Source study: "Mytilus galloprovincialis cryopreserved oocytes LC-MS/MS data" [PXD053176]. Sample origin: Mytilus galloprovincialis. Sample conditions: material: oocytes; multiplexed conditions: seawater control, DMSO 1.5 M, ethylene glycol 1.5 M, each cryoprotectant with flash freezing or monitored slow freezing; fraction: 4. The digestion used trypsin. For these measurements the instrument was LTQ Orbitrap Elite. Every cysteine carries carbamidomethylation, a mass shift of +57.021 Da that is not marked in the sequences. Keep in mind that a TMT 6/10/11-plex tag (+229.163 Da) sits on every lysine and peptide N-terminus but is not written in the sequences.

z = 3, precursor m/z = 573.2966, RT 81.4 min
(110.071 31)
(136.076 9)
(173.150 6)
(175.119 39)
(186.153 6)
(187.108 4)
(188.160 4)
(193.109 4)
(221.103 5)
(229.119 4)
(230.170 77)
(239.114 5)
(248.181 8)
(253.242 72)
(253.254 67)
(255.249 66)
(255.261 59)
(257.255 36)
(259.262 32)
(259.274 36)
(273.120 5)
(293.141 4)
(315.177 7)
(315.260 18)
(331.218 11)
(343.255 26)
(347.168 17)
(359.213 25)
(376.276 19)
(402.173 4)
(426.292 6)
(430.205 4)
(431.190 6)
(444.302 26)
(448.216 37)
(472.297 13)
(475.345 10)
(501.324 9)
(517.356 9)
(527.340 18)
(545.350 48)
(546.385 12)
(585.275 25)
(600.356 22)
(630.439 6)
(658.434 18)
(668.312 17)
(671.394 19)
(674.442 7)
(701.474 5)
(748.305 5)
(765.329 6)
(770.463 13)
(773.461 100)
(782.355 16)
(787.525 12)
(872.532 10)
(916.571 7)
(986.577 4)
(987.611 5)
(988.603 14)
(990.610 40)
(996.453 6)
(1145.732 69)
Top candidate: ITTLDVNM[Oxidation]HTGDR
Chance of being right: 0.99
Modified residues: oxidation on M8 | Calculated monoisotopic mass: 1716.8668 Da | Precursor error: +0.7 ppm | Share of listed intensity explained: 43% | Bonds covered: 11 of 12 | Residues the ladder does not order: G11-D12
Assigned peaks: y(1) (175.12), y(3) (347.17), y(4) (448.22), y(5) (585.28), y(5)^2 (293.14), b(1) (343.26), b(2) (444.30), b(3) (545.35), b(4) (658.43), b(5) (773.46), b(6) (872.53), b(7) (986.58), y(2)-17 (273.12), y(4)-18 (430.21), y(4)-17 (431.19), y(6)-64 (668.31), y(7)-64 (782.36), y(9)-64 (996.45), b(2)-18 (426.29), b(3)-18 (527.34), a(1) (315.26), a(3) (517.36), a(4) (630.44), Imm-H (110.07), intact tag (230.17)